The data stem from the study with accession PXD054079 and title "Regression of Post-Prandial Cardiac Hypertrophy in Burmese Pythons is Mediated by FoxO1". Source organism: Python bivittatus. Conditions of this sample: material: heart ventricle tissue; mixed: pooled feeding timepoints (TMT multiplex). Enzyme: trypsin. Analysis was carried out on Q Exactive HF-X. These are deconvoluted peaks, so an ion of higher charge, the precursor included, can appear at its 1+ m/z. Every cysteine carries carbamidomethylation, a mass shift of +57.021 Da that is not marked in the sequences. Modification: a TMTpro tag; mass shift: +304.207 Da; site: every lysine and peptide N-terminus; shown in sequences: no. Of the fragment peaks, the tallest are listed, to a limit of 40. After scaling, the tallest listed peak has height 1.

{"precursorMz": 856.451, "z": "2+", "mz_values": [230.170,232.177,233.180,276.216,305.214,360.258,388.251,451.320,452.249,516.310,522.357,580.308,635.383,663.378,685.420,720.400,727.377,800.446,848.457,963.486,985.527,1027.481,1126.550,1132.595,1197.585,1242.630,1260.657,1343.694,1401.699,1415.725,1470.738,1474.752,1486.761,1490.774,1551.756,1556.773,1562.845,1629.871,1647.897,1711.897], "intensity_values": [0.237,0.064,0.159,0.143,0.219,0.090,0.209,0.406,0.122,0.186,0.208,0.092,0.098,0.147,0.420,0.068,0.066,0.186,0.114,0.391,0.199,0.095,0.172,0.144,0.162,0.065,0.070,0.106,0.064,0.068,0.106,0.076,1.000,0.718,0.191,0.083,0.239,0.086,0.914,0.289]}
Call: M[Oxidation]QFGQDYAK (confidence 99%)
Monoisotopic mass: 1710.8896 Da; Intensity explained: 44%; Bond coverage: 7 of 8; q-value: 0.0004; Source protein: Beta-hexosaminidase subunit alpha (HEXA, A0A9F5J5K2); Protein positions: 218-226; Organism: Python bivittatus; Neutral mass: 1710.887 Da
Labelled peaks: 305.21: intact tag; 451.32: y1+; 452.25: b1+; 516.31: b2-CH4SO+; 522.36: y2+; 580.31: b2+; 663.38: b3-CH4SO+; 685.42: y3+; 720.40: b4-CH4SO+; 727.38: b3+; 800.45: y4+; 848.46: b5-CH4SO+; 963.49: b6-CH4SO+; 985.53: y6+; 1027.48: b6+; 1126.55: b7-CH4SO+; 1132.60: y7+; 1197.59: b8-CH4SO+; 1260.66: y8+; 1711.90: prec+